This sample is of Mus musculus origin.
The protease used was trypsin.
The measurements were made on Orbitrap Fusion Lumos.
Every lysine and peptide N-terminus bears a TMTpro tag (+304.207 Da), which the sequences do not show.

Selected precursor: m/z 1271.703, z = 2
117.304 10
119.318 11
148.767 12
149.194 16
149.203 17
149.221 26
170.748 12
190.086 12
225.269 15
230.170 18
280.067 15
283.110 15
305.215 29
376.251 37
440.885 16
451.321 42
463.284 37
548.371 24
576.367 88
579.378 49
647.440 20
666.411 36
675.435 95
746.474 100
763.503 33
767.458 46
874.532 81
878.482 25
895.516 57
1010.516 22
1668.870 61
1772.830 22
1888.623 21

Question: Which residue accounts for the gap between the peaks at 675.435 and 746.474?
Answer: The peaks are 71.039 apart, matching alanine (A) with residue mass 71.037.

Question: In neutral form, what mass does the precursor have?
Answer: 2541.391 Da, found by subtracting 1.00728 from the m/z and multiplying the difference by 2.

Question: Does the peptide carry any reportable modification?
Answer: Nope.

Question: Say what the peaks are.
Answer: 451.321 -> y1 +K, 579.378 -> y3 +GA, 666.411 -> y4 +S, 767.458 -> y5 +T, 895.516 -> y6 +Q, 1668.870 -> y14, 376.251 -> b1 +A, 463.284 -> b2 +S, 576.367 -> b3 +L, 675.435 -> b4 +V, 746.474 -> b5 +A, 874.532 -> b6 +Q, 878.482 -> y6-NH3, 548.371 -> a3, 647.440 -> a4, 305.215 -> cleaved tag

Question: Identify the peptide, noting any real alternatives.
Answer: ASLVAQPSTSSQSVQTSGAK 99%

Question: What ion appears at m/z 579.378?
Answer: m/z 579.378 is labelled y3, which refers to the last 3 residues (GAK), charge 1+.

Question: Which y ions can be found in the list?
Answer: y1, y3, y4, y5, y6 and y14.

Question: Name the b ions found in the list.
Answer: b1, b2, b3, b4, b5 and b6.